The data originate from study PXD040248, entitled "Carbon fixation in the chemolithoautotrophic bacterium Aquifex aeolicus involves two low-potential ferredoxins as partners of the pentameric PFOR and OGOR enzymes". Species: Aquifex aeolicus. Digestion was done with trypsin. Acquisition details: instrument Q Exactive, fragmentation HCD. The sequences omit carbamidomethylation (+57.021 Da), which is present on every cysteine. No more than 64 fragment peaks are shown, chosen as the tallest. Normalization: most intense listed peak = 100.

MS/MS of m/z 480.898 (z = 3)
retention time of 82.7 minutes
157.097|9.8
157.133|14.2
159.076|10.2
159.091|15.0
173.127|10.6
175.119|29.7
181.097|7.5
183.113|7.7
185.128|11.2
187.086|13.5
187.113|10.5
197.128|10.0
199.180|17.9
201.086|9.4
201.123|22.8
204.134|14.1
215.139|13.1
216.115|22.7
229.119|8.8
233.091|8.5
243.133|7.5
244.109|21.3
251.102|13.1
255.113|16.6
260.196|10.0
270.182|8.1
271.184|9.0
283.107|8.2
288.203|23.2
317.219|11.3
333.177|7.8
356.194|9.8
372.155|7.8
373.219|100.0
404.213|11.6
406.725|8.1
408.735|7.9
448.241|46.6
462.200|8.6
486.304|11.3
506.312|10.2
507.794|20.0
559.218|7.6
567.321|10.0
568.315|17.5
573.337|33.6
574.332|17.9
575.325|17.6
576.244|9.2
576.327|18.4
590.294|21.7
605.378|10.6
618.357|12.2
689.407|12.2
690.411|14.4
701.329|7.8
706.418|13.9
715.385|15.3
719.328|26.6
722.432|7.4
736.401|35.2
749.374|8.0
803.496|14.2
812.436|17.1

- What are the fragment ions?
  * 175.119 = y1
* 373.219 = y3
* 187.113 = y3 2+
* 486.304 = y4
* 573.337 = y5
* 736.401 = y6
* 576.244 = b5
* 356.194 = y3-NH3
* 559.218 = b5-NH3

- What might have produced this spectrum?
  TSCNIEYSIPTR
Probability: 0.99

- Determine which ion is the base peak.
  m/z 373.219 is identified as y3, representing the last 3 residues (PTR), charge 1+.

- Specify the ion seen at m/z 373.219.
  The identity of the m/z 373.219 peak is y3: the last 3 residues (PTR), charge 1+.